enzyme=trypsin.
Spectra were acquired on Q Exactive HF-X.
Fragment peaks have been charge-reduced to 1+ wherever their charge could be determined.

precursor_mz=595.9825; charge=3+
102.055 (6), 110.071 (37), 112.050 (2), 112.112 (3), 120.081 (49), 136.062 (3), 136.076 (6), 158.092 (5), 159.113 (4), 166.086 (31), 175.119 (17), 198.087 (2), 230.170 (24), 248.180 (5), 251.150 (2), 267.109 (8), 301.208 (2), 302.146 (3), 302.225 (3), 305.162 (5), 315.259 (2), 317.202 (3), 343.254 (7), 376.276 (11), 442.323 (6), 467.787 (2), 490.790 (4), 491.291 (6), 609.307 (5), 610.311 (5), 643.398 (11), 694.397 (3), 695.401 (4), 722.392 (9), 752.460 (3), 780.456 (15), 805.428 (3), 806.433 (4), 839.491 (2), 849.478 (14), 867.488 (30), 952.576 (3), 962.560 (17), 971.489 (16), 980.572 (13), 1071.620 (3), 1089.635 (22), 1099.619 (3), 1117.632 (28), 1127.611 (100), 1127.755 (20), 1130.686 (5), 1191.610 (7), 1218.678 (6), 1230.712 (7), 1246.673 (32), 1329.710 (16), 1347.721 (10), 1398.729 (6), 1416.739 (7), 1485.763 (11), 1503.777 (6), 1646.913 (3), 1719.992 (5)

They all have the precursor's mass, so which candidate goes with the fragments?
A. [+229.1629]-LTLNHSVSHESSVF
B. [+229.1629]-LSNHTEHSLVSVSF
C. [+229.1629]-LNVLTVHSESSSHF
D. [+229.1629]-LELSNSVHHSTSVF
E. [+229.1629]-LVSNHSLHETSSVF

Which one? E, [+229.1629]-LVSNHSLHETSSVF. Matched b and y fragment ions: 4 for A, 3 for B, 2 for C, 3 for D and 11 for E.

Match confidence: 99%
Ions assigned: 120.081 [immonium F] | 110.071 [immonium H] | 1246.673 [b9] | 166.086 [y1] | 867.488 [b6] | 1117.632 [b8] | 230.170 [whole tag] | 1089.635 [a8] | 962.560 [b7-H2O] | 1329.710 [b10-H2O] | 780.456 [b5] | 849.478 [b6-H2O] | 980.572 [b7] | 643.398 [b4] | 1347.721 [b10] | 267.109 [internal-HE] | 343.254 [b1] | 1416.739 [b11-H2O] | 1503.777 [b12-H2O] | 442.323 [b2] | 1218.678 [a9] | 102.055 [immonium E] | 490.790 [b7^2+] | 752.460 [a5] | 952.576 [a7] | 1099.619 [b8-H2O] | 315.259 [a1] | 251.150 [internal-LH] | 839.491 [a6]